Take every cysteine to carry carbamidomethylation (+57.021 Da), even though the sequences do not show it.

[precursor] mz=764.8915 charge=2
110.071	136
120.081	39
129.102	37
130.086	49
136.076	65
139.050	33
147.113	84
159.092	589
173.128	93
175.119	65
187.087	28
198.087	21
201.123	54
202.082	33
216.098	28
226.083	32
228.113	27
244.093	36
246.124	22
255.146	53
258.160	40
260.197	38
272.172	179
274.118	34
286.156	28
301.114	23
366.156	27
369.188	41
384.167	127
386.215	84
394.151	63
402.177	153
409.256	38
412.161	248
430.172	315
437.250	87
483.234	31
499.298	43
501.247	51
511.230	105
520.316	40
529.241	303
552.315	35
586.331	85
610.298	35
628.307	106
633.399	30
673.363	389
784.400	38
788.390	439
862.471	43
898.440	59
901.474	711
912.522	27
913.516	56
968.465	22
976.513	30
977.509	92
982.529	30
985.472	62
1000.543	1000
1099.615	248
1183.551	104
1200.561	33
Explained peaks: 175.12 = y1+; 272.17 = y2+; 386.22 = y3+; 499.30 = y4+; 586.33 = y5+; 673.36 = y6+; 788.39 = y7+; 901.47 = y8+; 1000.54 = y9+; 1099.62 = y10+; 244.09 = b3+; 430.17 = b4+; 529.24 = b5+; 628.31 = b6+; 255.15 = y2-NH3+; 369.19 = y3-NH3+; 982.53 = y9-H2O+; 139.05 = b2-H2O+; 226.08 = b3-H2O+; 412.16 = b4-H2O+; 511.23 = b5-H2O+; 610.30 = b6-H2O+; 216.10 = a3+; 402.18 = a4+; 501.25 = a5+; 173.13 = internal SI-CO; 201.12 = internal SI; 246.12 = internal SW-CO; 258.16 = internal WV-CO; 274.12 = internal SW; 286.16 = internal WV; 159.09 = Imm-W
Likeliest peptide: [+42.0106]-GGSWVVIDSSINPR
How sure: 0.65
Also possible: none

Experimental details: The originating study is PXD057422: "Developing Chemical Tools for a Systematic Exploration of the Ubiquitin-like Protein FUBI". Sampled organism(s): Homo sapiens. Conditions of this sample: strain: HEK293T; material: cell lysate pulldown; extract: neutravidin affinity pulldown. Proteins were digested with trypsin. Instrument used: Orbitrap Exploris 480. Processing: isotope clusters collapsed and converted to charge 1; other peaks left as measured.